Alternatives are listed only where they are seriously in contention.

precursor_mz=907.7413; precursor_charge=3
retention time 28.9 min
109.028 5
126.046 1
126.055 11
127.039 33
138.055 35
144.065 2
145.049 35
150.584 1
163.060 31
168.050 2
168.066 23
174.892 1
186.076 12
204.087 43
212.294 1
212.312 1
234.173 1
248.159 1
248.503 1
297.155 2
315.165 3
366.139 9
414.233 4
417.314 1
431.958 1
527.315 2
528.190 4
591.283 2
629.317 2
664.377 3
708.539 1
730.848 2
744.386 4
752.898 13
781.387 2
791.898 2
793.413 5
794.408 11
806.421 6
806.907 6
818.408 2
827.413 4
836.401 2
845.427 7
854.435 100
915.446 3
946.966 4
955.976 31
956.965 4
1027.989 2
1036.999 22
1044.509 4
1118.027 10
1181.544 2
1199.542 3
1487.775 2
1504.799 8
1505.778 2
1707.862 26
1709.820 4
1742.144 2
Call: VSQVLHEGGHN[+1216.4229]VTK
ID confidence: 90%
Mods: an N-glycan of composition HexNAc2Hex5 on N11
Molecular formula: C110H181N23O56
Calculated monoisotopic mass: 2720.2023 Da
Mass error: -0.1 ppm
Fragment assignments: 138.06 is HexNAc fragment, 144.07 is HexNAc fragment, 168.07 is HexNAc-2H2O, 186.08 is HexNAc-H2O, 204.09 is HexNAc, 248.16 is y2, 297.16 is b3-H2O, 315.17 is b3, 366.14 is HexHexNAc, 414.23 is b4, 527.32 is b5, 528.19 is Hex2HexNAc, 629.32 is b12++, 664.38 is b6, 752.90 is Y0++, 793.41 is b7, 854.44 is Y1++, 955.98 is Y2++, 1037.00 is Y3++, 1044.51 is b10, 1118.03 is Y4++, 1707.86 is Y1

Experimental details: The sample originates from Mus musculus. Sample details: genotype: wild type; material: kidney; extract: integral membrane fraction (carbonate-extracted); time: adult. Protease: trypsin.